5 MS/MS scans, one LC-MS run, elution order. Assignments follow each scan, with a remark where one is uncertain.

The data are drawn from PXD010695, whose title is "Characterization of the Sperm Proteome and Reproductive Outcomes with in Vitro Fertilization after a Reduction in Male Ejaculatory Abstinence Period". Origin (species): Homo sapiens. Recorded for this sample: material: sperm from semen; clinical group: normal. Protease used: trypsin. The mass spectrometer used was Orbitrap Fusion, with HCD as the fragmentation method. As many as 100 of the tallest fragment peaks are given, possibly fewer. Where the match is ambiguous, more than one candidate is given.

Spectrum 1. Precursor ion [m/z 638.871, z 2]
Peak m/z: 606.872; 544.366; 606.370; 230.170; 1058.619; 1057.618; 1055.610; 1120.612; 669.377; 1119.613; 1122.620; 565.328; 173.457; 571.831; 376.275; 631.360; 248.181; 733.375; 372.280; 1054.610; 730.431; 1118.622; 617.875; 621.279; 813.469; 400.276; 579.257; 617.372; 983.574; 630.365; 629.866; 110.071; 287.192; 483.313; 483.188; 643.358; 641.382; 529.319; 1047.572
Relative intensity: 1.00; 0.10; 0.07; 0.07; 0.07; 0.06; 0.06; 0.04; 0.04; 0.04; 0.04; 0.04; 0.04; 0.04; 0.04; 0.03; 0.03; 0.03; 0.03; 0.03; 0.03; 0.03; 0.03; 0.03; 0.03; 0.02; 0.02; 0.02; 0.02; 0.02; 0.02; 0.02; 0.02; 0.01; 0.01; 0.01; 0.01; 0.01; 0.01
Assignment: [+229.1629]-GLM[+15.9949]GEPAK[+229.1629]
Certainty: 90%
Alternative assignments: none close
Theoretical neutral mass: 1275.7263 Da | Bond coverage: 5 of 7
Peak labels:
  376.275 y1 +K[+229.1629]
  544.366 y3 +PA
  730.431 y5 +GE
  287.192 b1 +[+229.1629]-G
  400.276 b2 +L
  733.375 b5 +M[+15.9949]GE
  813.469 y6-64
  483.313 b3-64
  669.377 b5-64
  372.280 a2
  606.872 prec-64(2+)
  629.866 prec-18(2+)
  230.170 cleaved tag
  630.365 prec-18(2+) iso1

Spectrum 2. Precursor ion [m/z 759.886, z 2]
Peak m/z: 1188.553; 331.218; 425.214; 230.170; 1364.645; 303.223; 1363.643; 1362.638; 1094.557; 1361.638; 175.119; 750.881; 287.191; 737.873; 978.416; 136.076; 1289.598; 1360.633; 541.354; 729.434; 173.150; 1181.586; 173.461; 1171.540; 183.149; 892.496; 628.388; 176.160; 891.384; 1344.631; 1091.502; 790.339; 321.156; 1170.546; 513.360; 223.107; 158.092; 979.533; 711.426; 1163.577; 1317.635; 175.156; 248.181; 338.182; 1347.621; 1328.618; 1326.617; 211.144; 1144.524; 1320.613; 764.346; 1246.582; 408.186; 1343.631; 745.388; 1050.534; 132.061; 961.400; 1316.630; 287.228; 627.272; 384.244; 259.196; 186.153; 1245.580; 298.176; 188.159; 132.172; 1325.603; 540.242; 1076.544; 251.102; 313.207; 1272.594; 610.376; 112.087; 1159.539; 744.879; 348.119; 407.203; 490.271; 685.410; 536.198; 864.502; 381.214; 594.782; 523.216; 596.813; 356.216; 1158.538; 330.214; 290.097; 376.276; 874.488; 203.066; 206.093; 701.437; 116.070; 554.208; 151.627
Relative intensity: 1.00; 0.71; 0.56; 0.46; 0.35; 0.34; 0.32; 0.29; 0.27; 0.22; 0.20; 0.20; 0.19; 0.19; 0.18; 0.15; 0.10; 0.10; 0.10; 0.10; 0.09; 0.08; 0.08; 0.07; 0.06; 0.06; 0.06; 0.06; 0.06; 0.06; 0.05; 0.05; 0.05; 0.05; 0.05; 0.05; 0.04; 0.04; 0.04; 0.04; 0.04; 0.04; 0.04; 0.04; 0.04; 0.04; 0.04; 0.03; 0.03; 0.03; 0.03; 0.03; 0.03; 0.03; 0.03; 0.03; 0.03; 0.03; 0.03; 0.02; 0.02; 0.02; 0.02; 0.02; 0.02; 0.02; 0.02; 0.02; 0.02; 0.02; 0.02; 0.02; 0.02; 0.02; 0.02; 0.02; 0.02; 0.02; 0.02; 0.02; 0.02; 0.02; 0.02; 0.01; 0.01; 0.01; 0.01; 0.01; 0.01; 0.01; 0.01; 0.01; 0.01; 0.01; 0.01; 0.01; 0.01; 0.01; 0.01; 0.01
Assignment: [+229.1629]-TPISTYSDSYR
Certainty: 99%
Alternative assignments: none close
Theoretical neutral mass: 1517.7565 Da | Bond coverage: 10 of 10
Peak labels:
  175.119 y1 +R
  338.182 y2 +Y
  425.214 y3 +S
  540.242 y4 +D
  627.272 y5 +S
  790.339 y6 +Y
  891.384 y7 +T
  978.416 y8 +S
  1091.502 y9 +I
  1188.553 y10 +P
  594.782 y10(2+)
  331.218 b1 +[+229.1629]-T
  541.354 b3 +PI
  628.388 b4 +S
  729.434 b5 +T
  892.496 b6 +Y
  979.533 b7 +S
  1094.557 b8 +D
  1181.586 b9 +S
  158.092 y1-17
  321.156 y2-17
  407.203 y3-18
  408.186 y3-17
  523.216 y4-17
  1170.546 y10-18
  610.376 b4-18
  711.426 b5-18
  874.488 b6-18
  1076.544 b8-18
  1163.577 b9-18
  303.223 a1
  513.360 a3
  701.437 a5
  864.502 a6
  750.881 prec-18(2+)
  183.149 int(PI-28)
  203.066 int(SD)
  211.144 int(PI)
  223.107 int(YS-28)
  251.102 int(YS)
  290.097 int(SDS)
  298.176 int(PIS)
  112.087 imm R-17
  136.076 imm Y
  230.170 cleaved tag

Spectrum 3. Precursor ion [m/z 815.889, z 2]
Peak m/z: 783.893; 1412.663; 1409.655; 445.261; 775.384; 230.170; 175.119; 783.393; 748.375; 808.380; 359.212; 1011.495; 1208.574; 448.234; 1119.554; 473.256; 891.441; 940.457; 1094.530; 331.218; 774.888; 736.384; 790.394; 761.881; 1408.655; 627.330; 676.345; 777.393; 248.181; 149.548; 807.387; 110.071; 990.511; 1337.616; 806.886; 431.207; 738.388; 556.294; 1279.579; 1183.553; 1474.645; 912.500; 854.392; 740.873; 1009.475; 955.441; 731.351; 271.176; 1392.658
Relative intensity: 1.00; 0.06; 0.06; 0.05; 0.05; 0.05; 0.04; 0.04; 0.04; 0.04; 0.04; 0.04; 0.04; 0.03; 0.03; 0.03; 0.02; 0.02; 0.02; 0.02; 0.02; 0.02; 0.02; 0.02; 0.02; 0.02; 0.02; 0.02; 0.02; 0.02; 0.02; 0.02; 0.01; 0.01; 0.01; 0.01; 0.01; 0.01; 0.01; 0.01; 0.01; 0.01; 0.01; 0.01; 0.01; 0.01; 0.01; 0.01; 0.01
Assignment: [+229.1629]-ENM[+15.9949]AYTVEC[+57.0215]LR
Certainty: 99%
Alternative assignments: none close
Theoretical neutral mass: 1629.7694 Da | Bond coverage: 8 of 10
Peak labels:
  175.119 y1 +R
  448.234 y3 +C[+57.0215]L
  676.345 y5 +VE
  777.393 y6 +T
  940.457 y7 +Y
  1011.495 y8 +A
  359.212 b1 +[+229.1629]-E
  473.256 b2 +N
  854.392 b5 +M[+15.9949]AY
  955.441 b6 +T
  1183.553 b8 +VE
  271.176 y2-17
  431.207 y3-17
  1094.530 y9-64
  1208.574 y10-64
  556.294 b3-64
  627.330 b4-64
  790.394 b5-64
  891.441 b6-64
  990.511 b7-64
  1119.554 b8-64
  1279.579 b9-64
  1392.658 b10-64
  331.218 a1
  445.261 a2
  783.893 prec-64(2+)
  806.886 prec-18(2+)
  807.387 prec-17(2+)
  230.170 cleaved tag

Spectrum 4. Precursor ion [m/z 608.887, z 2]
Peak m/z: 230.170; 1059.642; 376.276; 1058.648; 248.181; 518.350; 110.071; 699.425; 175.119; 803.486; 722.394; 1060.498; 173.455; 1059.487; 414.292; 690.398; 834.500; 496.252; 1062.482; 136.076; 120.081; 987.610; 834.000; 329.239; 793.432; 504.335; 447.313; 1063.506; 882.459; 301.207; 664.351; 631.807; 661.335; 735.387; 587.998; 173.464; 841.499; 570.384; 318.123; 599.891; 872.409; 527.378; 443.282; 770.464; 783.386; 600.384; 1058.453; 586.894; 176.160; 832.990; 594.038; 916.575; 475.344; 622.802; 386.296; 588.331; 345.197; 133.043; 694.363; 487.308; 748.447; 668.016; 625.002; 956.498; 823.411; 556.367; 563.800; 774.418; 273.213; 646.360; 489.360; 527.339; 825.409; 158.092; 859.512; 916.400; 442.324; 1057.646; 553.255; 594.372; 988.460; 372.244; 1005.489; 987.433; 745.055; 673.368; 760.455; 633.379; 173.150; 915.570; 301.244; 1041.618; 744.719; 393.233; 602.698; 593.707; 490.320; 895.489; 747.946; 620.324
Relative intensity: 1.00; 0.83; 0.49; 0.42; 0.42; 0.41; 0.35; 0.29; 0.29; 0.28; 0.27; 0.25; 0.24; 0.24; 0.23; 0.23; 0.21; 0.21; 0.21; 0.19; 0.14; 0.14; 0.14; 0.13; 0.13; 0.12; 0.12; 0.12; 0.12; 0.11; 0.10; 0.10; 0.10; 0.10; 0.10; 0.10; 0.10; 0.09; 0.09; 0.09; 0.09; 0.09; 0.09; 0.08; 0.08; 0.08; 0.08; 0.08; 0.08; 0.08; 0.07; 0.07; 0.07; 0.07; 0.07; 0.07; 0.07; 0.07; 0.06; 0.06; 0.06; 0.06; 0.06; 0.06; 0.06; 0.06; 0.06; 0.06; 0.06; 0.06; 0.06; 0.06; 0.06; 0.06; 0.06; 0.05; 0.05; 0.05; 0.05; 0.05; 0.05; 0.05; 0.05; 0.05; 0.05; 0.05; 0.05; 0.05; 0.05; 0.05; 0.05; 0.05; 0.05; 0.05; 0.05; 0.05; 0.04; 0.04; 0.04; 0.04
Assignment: [+229.1629]-LAGLEGAK[+229.1629]
Certainty: 65%
Alternative assignments: [+229.1629]-LALGEGAK[+229.1629], probability 10%
Peak labels (top candidate):
  376.276 y1 +K[+229.1629]
  447.313 y2 +A
  504.335 y3 +G
  633.379 y4 +E
  803.486 y6 +GL
  414.292 b2 +[+229.1629]-LA
  770.464 b6
  841.499 b7 +A
  487.308 y3-17
  386.296 a2
  230.170 cleaved tag
Another precursor seems to contribute: [+229.1629]-AAYEAFC[+57.0215]R/2 at m/z 608.80, with y1 175.119, b2 372.244, y4 553.255, b4 664.351, b5 735.387, b6 882.459, y7 916.400

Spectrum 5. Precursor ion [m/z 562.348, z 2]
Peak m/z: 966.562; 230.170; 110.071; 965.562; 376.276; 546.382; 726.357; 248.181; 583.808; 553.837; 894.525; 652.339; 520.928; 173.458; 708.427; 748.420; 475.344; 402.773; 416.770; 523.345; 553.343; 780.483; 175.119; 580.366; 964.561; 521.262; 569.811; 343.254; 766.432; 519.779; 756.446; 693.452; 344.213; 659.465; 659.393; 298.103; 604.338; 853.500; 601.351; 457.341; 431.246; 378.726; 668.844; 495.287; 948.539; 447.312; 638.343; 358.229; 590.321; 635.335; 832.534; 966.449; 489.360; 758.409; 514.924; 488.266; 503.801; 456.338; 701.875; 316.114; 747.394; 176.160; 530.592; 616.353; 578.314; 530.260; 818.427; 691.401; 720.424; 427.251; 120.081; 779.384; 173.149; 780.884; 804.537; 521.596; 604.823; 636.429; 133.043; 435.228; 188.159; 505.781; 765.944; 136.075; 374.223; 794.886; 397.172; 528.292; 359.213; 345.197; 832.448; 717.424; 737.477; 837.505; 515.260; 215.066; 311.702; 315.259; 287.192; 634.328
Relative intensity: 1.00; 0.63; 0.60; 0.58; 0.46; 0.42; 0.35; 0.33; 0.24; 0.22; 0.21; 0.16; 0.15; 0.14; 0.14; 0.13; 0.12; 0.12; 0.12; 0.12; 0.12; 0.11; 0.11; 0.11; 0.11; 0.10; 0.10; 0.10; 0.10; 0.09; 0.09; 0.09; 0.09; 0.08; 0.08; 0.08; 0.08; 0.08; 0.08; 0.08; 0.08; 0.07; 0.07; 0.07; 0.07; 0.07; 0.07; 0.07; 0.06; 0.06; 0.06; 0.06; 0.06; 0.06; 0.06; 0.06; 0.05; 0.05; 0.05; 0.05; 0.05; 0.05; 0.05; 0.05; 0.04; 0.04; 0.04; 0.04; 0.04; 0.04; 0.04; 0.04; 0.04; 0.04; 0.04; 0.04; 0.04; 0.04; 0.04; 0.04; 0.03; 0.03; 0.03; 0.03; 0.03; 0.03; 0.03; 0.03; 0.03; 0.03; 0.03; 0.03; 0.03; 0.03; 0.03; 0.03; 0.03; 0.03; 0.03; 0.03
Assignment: [+229.1629]-GGSGFLK[+229.1629]
Certainty: 90%
Alternative assignments: none close
Theoretical neutral mass: 1122.6803 Da | Bond coverage: 6 of 6
Peak labels:
  376.276 y1 +K[+229.1629]
  489.360 y2 +L
  636.429 y3 +F
  693.452 y4 +G
  780.483 y5 +S
  837.505 y6 +G
  287.192 b1 +[+229.1629]-G
  344.213 b2 +G
  431.246 b3 +S
  488.266 b4 +G
  635.335 b5 +F
  748.420 b6 +L
  720.424 a6
  553.343 prec-18(2+)
  553.837 prec-17(2+)
  120.081 imm F
  230.170 cleaved tag
Another precursor seems to contribute: [+229.1629]-QMTC[+57.0215]TDINTLTR/3 at m/z 561.62, with y1 175.119, b3 590.321, y5 604.338, y6 717.424, y7 832.448